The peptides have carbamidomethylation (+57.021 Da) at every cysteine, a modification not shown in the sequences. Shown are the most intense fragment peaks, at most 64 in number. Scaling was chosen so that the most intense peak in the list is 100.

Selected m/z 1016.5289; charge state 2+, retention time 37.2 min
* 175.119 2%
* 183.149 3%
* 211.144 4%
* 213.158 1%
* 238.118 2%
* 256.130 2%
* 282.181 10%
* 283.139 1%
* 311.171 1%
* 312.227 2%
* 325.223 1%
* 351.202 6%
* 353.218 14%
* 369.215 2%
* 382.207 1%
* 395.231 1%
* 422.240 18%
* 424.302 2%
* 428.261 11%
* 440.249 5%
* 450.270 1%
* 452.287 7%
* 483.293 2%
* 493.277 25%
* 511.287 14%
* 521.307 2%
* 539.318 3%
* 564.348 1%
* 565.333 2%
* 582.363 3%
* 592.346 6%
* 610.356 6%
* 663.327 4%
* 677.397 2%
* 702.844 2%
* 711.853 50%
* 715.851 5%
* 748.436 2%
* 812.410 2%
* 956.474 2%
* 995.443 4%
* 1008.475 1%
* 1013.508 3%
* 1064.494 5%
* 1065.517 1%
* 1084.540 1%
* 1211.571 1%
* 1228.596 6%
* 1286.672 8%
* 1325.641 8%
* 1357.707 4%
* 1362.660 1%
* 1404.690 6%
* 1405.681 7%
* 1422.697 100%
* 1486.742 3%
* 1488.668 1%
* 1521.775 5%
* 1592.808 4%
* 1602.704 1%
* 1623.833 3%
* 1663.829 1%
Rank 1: SAPLAAVPPGSAGPSGSAEPGVR, 0.99
Mods: none; Formula: C87H142N26O30; Precursor error: +2.3 ppm; Share of listed intensity explained: 84%; Cleavages seen: 13 of 22; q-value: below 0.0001; Species: Frankia alni; Precursor neutral mass: 2031.043 Da; Order not fixed by the main ion series: S1-P3, G10-S11, P14-S17, A18-E19, P20-V22
Fragment matches: {"y1+": 175.119, "internal PL-CO": 183.149, "internal PL": 211.144, "b3-H2O+": 238.118, "b3+": 256.130, "internal APL": 282.181, "b4-H2O+": 351.202, "internal APLA": 353.218, "b4+": 369.215, "b5-H2O+": 422.240, "y4+": 428.261, "b5+": 440.249, "internal PLAAV": 452.287, "a6+": 483.293, "b6-H2O+": 493.277, "b6+": 511.287, "a7+": 582.363, "b7-H2O+": 592.346, "b7+": 610.356, "y15++": 663.327, "y16-H2O++": 702.844, "y16++": 711.853, "y10+": 956.474, "y11+": 1013.508, "y12+": 1084.540, "y14-NH3+": 1211.571, "y14+": 1228.596, "y15+": 1325.641, "b17+": 1404.690, "y16-NH3+": 1405.681, "y16+": 1422.697, "y17+": 1521.775, "y18+": 1592.808, "y19+": 1663.829}

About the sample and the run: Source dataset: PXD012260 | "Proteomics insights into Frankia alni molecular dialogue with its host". The sample analysed here came from Frankia alni ACN14a. Conditions of this sample: strain: ACN14a. Digest: trypsin. Data acquired on Q Exactive.